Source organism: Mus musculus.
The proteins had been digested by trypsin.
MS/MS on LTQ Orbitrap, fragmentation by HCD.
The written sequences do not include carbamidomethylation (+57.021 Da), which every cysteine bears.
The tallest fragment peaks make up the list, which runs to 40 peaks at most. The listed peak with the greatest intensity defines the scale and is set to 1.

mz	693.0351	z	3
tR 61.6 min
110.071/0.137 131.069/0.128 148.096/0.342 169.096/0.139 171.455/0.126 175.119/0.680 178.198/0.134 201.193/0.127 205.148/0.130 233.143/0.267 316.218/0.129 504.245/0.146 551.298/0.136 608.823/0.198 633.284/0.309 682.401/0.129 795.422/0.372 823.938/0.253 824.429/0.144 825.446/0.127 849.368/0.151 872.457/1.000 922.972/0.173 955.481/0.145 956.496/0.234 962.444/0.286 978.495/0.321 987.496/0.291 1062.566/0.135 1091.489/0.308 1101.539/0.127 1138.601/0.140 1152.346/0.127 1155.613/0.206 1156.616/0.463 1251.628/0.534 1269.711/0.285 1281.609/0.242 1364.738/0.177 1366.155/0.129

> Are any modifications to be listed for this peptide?
Yes, it bears a deuterated dimethyl label on the N-terminus and a deuterated dimethyl label on K9.

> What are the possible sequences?
[Dimethyl:2H(4)]-AETPGPQIK[Dimethyl:2H(4)]ELTDEEAER, 0.90

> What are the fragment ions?
872.46 (y15++) | 175.12 (y1) | 1251.63 (y10) | 795.42 (y13++) | 978.50 (y17-H2O++) | 633.28 (y5) | 1091.49 (y9) | 987.50 (y17++) | 962.44 (y8) | 233.14 (b2) | 823.94 (y14++) | 1364.74 (y11) | 922.97 (y16++) | 849.37 (y7) | 504.25 (y4) | 205.15 (a2)

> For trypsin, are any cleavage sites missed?
Count: 0.